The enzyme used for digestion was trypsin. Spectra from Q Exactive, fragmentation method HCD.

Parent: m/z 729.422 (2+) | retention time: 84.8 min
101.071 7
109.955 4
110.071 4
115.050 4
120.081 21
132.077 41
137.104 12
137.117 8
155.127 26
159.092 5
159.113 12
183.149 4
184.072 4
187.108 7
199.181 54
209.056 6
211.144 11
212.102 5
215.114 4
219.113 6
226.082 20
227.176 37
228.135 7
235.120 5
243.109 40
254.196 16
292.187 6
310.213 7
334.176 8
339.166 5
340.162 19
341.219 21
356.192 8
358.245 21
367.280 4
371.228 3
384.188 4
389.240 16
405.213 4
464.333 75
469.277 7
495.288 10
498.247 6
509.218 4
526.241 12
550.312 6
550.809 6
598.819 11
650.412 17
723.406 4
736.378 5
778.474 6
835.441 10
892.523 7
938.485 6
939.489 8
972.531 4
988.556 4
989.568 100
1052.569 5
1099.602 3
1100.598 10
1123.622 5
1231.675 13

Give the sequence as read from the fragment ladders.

Given a precursor m/z of 729.422 and a charge of 2+, the neutral mass equals 1456.829 Da.

The y series is read from the C-terminus and starts from water plus a proton (19.018):
y1 155.127: +136.109 = K(+8.01)
y2 254.196: +99.069 = V
y3 367.280: +113.084 = L/I
y4 464.333: +97.053 = P
y5 650.412: +186.079 = W
y6 778.474: +128.062 = Q
y8 989.568: +211.094 = a gap, perhaps N + P
y10 1231.675: +242.107 = a gap, perhaps E + L/I, or N + Q
Last y -> MH+ (whole peptide): 226.16 = a gap consistent with L/I + L/I

b series | from N-terminus | start H+ (1.007):
b2 227.176: +226.169 = a gap consistent with L/I + L/I
b3 341.219: +114.043 = N
b4 469.277: +128.058 = Q

These singly charged ions give only part of the sequence: [gap 226.169]NQ[gap 211.094]QWPLVK[Label:13C(6)15N(2)]. Any L could be I.

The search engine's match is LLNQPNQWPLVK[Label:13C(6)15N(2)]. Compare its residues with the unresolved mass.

LL accounts for the 226.169 gap (calc. 226.168).
PN accounts for the 211.094 gap (calc. 211.096).
The whole peptide comes to 1456.828 Da, against 1456.829 measured.

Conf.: 99%
Labelled peaks: {"101.07": "Q immonium", "137.12": "y1-H2O+", "155.13": "y1+", "159.09": "W immonium", "183.15": "int(PL-CO)", "199.18": "a2+", "211.14": "int(PL)", "212.10": "int(PN)", "215.11": "int(NQ-CO)", "227.18": "b2+", "228.14": "int(LN)", "243.11": "int(NQ)", "254.20": "y2+", "310.21": "int(PLV)", "340.16": "int(NQP)", "341.22": "b3+", "356.19": "int(LNQ)", "367.28": "y3+", "464.33": "y4+", "469.28": "b4+", "495.29": "y8++", "526.24": "int(PNQW)", "550.81": "y9-NH3++", "650.41": "y5+", "736.38": "int(PNQWPL)", "778.47": "y6+", "989.57": "y8+", "1100.60": "y9-NH3+", "1231.68": "y10+"}